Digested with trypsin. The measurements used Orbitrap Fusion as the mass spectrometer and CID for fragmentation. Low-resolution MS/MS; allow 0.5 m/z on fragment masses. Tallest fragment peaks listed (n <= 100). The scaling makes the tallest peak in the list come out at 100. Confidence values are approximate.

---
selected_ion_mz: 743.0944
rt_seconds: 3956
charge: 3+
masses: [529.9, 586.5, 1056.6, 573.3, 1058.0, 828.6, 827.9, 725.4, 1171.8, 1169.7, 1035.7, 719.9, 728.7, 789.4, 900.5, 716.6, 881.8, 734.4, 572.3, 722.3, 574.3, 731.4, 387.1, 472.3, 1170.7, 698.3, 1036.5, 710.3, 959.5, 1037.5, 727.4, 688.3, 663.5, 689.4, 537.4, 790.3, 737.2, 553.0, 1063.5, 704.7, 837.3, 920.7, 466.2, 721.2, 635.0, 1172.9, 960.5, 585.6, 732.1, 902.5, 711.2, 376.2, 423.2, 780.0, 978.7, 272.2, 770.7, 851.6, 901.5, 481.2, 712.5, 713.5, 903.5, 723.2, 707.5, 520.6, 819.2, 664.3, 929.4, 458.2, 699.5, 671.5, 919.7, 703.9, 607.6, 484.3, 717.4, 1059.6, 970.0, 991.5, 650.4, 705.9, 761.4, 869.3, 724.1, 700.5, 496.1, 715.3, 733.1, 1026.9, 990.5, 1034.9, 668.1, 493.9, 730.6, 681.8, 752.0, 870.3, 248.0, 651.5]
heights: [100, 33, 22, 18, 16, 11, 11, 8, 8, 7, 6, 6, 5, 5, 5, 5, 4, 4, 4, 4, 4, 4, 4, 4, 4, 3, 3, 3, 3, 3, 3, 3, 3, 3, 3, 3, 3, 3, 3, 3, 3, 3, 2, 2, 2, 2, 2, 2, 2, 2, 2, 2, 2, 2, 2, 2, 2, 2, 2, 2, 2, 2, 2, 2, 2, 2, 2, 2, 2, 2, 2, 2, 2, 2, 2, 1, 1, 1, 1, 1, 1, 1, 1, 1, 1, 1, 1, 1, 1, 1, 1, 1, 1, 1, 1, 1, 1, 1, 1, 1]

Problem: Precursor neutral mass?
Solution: That works out to 2226.261 Da: (m/z − 1.00728) × 3.

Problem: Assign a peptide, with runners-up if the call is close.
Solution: [TMT6plex]-K[TMT6plex]GEK[Acetyl]DIPGLTDTTVPR (high)

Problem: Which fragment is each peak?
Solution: [(472.3, "y4"), (529.9, "b5^2"), (573.3, "y5"), (574.3, "y5 isotope"), (586.5, "b6^2"), (663.5, "b8^2"), (789.4, "y7"), (790.3, "y7 isotope"), (827.9, "b11^2"), (902.5, "y8"), (959.5, "y9"), (960.5, "y9 isotope"), (1056.6, "y10"), (1169.7, "y11"), (1170.7, "y11 isotope"), (1171.8, "b6"), (1172.9, "b6 isotope")]

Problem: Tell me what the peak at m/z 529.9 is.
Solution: Assignment for m/z 529.9: b5^2, i.e. the first 5 residues (KGEKD), charge 2+.

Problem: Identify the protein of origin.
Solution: Small ribosomal subunit protein eS6 (RPS6, P62753), residues 116 to 131.

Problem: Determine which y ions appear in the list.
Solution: y4, y5, y7, y8, y9, y10 and y11.

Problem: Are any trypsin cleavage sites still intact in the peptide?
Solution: It contains 1, located after K1.